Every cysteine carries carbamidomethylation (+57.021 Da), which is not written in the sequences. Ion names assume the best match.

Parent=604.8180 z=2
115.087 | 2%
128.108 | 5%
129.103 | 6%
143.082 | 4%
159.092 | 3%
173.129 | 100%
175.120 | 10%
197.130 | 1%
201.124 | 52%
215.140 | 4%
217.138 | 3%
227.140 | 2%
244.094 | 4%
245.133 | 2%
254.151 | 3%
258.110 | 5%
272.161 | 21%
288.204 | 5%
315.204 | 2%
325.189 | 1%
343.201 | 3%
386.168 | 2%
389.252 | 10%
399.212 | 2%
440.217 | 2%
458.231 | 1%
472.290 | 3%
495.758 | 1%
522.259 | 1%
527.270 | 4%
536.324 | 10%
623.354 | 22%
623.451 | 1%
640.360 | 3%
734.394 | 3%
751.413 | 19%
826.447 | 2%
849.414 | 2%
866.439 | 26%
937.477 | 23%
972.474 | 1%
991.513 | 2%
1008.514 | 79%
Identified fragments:
  175.120 y1
  288.204 y2
  389.252 y3
  536.324 y4
  623.354 y5
  751.413 y6
  866.439 y7
  937.477 y8
  1008.514 y9
  201.124 b2
  272.161 b3
  343.201 b4
  458.231 b5
  849.414 y7-NH3
  495.758 y9-H2O++
  254.151 b3-H2O
  325.189 b4-H2O
  440.217 b5-H2O
  173.129 a2
  315.204 a4
  115.087 AA-CO internal
  143.082 AA internal
  197.130 TI-H2O internal
  215.140 TI internal
  244.094 DQ internal
  258.110 AAD internal
  386.168 AADQ internal
Best candidate: TVAADQSFTIR (near certain, 99%)
PTMs: none | Elemental formula: C52H85N15O18 | Calculated monoisotopic mass: 1207.6197 Da | Precursor mass error: +1.4 ppm | Matched intensity: 90% | Backbone bonds with an ion: 9 of 10 | Protein match: Ephrin type-A receptor 1 (EPHA1, P21709) | Position in protein: 147-157 | Taxon: Homo sapiens | Neutral mass: 1207.621 Da | Residues the ladder does not order: T1-V2

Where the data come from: This sample is of Homo sapiens origin. Method used for fragmentation: HCD.